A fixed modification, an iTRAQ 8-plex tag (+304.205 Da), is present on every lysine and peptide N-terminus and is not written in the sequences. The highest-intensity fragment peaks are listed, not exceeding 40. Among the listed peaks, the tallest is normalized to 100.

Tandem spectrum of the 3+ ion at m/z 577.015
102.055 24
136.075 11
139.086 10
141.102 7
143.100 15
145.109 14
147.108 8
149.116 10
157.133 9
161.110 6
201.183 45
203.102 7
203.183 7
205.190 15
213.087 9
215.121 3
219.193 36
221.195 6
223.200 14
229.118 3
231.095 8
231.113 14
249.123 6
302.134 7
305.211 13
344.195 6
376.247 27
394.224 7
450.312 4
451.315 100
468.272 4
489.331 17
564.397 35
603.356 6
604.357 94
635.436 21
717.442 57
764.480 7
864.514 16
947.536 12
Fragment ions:
451.315: y_1 +K
564.397: y_2 +I
635.436: y_3 +A
764.480: y_4 +E
376.247: b_1 +A
489.331: b_2 +L
604.357: b_3 +D
717.442: b_4 +L
864.514: b_5 +F
947.536: b_6-H2O
203.102: int(TE-CO)
213.087: int(TE-H2O)
229.118: int(LD)
231.095: int(TE)
231.113: int(FT-H2O)
249.123: int(FT)
302.134: int(TEA)
102.055: Imm-E
305.211: cleaved tag
Ranking:
1. ALDLFTEAIK (99%)
Elemental formula: C66[13C]14H133N17[15N]2O22
Bonds covered: 9 of 9
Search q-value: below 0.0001
Observed mass: 1728.023 Da
Residues the ladder does not order: none

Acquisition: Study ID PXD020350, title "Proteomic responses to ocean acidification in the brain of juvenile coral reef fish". In terms of species, the sample is from Acanthochromis polyacanthus. Recorded for this sample: material: whole brain; time: juvenile, 5 weeks old; extract: protein, tryptic peptides, SCX fractionated; mixed channels: control and elevated CO2 (short-term, long-term, inter-generational) for sensitive and tolerant parental phenotypes. Proteins were digested with trypsin. Instrument of acquisition: Q Exactive HF.